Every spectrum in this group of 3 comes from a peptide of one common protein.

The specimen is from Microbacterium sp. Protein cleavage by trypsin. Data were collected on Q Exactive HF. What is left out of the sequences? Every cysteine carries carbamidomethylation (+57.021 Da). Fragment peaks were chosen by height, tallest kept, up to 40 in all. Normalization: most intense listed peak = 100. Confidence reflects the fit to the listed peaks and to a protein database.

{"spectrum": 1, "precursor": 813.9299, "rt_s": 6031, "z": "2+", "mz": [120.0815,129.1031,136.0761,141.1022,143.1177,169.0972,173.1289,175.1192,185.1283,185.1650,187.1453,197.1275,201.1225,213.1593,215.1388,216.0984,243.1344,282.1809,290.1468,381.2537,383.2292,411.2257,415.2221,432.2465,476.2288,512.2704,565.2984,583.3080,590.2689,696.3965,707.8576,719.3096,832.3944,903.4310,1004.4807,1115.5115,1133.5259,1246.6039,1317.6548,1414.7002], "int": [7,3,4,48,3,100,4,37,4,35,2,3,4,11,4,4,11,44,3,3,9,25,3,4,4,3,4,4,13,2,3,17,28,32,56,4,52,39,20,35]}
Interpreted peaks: y1 +R at 175.12; y2 +D at 290.15; y3 +W at 476.23; y4 +N at 590.27; y5 +E at 719.31; y6 +L at 832.39; y7 +A at 903.43; y8 +T at 1004.48; y9 +E at 1133.53; y10 +L at 1246.60; y11 +A at 1317.65; y12 +P at 1414.70; y12++ at 707.86; b2 +LV at 213.16; b4 +PA at 381.25; y9-H2O at 1115.51; a2 at 185.17; internal-PA-CO at 141.10; internal-PA at 169.10; internal-AL at 185.13; internal-VP at 197.13; internal-LE-CO at 215.14; internal-LE at 243.13; internal-PAL at 282.18; internal-PALE at 411.23; internal-ALET at 415.22; internal-PALET at 512.27; internal-PALETA at 583.31
Ranking:
* LVPALETALENWDR | 0.99

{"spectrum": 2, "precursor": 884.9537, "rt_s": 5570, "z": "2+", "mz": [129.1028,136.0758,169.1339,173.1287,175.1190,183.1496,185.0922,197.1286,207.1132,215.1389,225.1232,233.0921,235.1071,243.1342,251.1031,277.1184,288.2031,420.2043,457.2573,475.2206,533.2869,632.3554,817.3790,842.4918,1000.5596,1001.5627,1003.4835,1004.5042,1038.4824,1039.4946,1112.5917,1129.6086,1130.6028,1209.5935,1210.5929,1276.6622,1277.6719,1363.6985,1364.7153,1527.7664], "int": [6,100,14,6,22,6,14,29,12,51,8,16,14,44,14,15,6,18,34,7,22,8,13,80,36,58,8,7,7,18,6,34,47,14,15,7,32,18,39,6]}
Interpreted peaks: y1 +R at 175.12; y3 +NM at 420.20; y4 +I at 533.29; y5 +V at 632.36; y7 +PI at 842.49; y9 +GT at 1000.56; y10 +E at 1129.61; y11 +F at 1276.66; y12 +S at 1363.70; b2 +EL at 243.13; b2-H2O at 225.12; b4-H2O at 475.22; a2 at 215.14; internal-SF-CO at 207.11; internal-YS-H2O at 233.09; internal-SF at 235.11; internal-YS at 251.10; internal-FE at 277.12; imm. Y at 136.08; y10 isotope at 1130.60
Ranking:
* ELYSFEGTPIVINMR | 0.99

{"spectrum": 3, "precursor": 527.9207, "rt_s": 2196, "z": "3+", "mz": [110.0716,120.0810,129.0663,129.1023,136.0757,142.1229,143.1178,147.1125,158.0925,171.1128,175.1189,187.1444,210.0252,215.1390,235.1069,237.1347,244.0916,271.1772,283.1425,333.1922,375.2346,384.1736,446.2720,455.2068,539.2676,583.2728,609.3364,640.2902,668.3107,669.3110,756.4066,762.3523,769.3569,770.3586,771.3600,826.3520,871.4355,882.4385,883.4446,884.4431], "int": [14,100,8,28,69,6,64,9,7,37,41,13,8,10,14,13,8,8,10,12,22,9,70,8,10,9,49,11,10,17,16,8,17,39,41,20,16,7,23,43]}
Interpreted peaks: y1 +R at 175.12; y3 +SL at 375.23; y4 +A at 446.27; y5 +Y at 609.34; y6 +F at 756.41; y7 +D at 871.44; b2 +VH at 237.13; b3 +M[Oxidation] at 384.17; b4 +A at 455.21; b5 +Q at 583.27; b6 +G at 640.29; b8 +AD at 826.35; y1-NH3 at 158.09; y2-NH3 at 271.18; b8-CH4SO at 762.35; internal-GA at 129.07; internal-YA at 235.11; internal-GAD at 244.09; imm. H at 110.07; imm. F at 120.08; imm. Y at 136.08
Ranking:
* VHM[Oxidation]AQGADFYASLR | 0.99

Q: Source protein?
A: GTPase Der (der, A0A4Y4BCM1, Microbacterium maritypicum).

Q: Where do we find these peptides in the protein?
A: VHMAQGADFYASLR (301-314), LVPALETALENWDR (407-420), ELYSFEGTPIVINMR (485-499).

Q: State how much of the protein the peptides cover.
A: The protein has 506 residues and they cover 43 of them (8%).